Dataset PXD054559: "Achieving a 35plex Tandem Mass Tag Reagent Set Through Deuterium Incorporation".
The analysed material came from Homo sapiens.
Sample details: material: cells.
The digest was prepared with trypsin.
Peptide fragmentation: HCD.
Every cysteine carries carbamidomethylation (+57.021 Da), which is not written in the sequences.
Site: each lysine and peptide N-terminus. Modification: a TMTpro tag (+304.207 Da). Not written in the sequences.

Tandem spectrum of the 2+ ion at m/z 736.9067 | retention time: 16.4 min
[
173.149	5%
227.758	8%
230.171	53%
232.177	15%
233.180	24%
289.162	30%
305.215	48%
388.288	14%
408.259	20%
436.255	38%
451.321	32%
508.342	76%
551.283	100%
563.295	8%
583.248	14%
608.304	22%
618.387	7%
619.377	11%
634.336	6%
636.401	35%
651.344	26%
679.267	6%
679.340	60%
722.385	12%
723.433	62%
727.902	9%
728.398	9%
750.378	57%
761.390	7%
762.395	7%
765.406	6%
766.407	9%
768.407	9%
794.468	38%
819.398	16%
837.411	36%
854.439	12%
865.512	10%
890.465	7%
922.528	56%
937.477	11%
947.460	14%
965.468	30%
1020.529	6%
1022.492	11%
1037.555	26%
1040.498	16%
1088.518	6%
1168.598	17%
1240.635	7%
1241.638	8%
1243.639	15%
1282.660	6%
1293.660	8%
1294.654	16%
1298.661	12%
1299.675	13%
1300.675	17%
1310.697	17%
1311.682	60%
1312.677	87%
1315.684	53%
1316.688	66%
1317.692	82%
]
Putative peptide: MDGAASQGK
Confidence: confident, 99%
Lower-ranked matches: none found
Calculated mass: 1471.7950 Da; Intensity explained: 54%; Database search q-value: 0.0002; Organism: Homo sapiens; Neutral mass: 1471.799 Da
Peak assignments: 451.321 [y1 +K], 508.342 [y2 +G], 636.401 [y3 +Q], 723.433 [y4 +S], 794.468 [y5 +A], 865.512 [y6 +A], 922.528 [y7 +G], 1037.555 [y8 +D], 436.255 [b1 +M], 551.283 [b2 +D], 608.304 [b3 +G], 679.340 [b4 +A], 750.378 [b5 +A], 837.411 [b6 +S], 965.468 [b7 +Q], 1022.492 [b8 +G], 618.387 [y3-H2O], 619.377 [y3-NH3], 1020.529 [y8-NH3], 819.398 [b6-H2O], 947.460 [b7-H2O], 408.259 [a1], 651.344 [a4], 722.385 [a5], 937.477 [a7], 727.902 [prec-H2O^2], 728.398 [prec-NH3^2], 305.215 [whole tag]